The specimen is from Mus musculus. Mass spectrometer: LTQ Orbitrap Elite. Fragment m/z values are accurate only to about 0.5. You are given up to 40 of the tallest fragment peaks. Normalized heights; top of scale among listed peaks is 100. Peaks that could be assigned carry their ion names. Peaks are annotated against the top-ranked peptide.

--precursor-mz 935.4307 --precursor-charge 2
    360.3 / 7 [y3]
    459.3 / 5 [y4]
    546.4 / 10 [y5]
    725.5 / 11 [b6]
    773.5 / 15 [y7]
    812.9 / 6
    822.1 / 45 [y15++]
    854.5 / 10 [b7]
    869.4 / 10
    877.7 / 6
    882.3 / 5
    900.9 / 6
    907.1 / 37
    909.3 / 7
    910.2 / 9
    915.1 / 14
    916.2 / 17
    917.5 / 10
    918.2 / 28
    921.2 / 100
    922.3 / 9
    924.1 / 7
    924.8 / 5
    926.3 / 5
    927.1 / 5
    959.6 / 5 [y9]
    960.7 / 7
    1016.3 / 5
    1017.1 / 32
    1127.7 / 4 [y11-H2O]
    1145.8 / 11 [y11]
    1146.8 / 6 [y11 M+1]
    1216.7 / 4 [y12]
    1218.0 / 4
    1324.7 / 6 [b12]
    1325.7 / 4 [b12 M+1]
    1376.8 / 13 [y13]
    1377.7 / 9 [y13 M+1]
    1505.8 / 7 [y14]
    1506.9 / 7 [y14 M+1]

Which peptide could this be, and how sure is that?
{"LNHEC[Carbamidomethyl]AEGGENLSVGQR": "99%"}

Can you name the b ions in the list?
b6, b7 and b12.

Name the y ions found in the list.
y3, y4, y5, y7, y9, y11, y12, y13, y14 and y15.